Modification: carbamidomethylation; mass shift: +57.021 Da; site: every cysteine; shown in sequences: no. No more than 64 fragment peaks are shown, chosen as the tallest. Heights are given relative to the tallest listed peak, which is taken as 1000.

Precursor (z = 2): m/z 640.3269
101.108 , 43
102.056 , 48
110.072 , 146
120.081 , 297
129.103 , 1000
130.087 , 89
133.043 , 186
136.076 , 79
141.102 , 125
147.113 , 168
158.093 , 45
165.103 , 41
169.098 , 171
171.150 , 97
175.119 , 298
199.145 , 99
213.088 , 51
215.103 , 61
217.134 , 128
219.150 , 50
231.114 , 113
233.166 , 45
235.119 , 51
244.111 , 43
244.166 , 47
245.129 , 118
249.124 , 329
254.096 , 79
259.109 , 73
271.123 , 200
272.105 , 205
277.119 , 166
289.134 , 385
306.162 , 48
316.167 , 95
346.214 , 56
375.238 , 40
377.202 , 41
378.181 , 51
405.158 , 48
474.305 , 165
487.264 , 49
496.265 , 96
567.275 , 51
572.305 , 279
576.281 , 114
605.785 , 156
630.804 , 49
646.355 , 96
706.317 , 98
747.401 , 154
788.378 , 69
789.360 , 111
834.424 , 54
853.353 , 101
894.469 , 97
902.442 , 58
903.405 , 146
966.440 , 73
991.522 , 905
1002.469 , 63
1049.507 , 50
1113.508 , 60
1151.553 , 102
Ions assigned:
y1	175.119
y3	375.238
y4	474.305
y6	646.355
y7	747.401
y8	894.469
y9	991.522
y9 2+	496.265
y10	1151.553
y10 2+	576.281
b2	289.134
y1-NH3	158.093
y5-NH3	572.305
y9-H2O 2+	487.264
y10-H2O 2+	567.275
b2-H2O	271.123
b2-NH3	272.105
a1	101.108
internal-DV	215.103
internal-PF-CO	217.134
internal-FT-H2O	231.114
internal-PF	245.129
internal-FT	249.124
internal-CPF	405.158
Imm-F	120.081
Imm-C(cam)	133.043
Possible identities:
1) KCPFTGDVSIR 99%
Modified residues: only the fixed ones; Chemical formula: C55H90N16O17S; Calculated monoisotopic mass: 1278.6391 Da; Mass error: +0.1 ppm; Intensity explained: 53%; From protein: Small ribosomal subunit protein uS17 (Esi_0002_0268, D7FQB6); Species: Ectocarpus siliculosus; Order taken from the database: G6-D7, S9-I10
Likely also present: APFIM[+15.9949]AQECAK, charge 2, m/z 641.30; its peaks: y1 147.113, b2 169.098, b3 316.167, y3 378.181, y6 706.317, y7 853.353, y8 966.440, y9 1113.508

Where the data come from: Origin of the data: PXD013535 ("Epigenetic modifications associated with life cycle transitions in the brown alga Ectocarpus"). The sample comes from Ectocarpus siliculosus. Conditions of this sample: strain: Ec32; material: histones from isolated nuclei; extract: acid-extracted histones, SDS-PAGE gel band, protease digest. Digested with trypsin. Instrument: Q Exactive HF-X; fragmentation: HCD.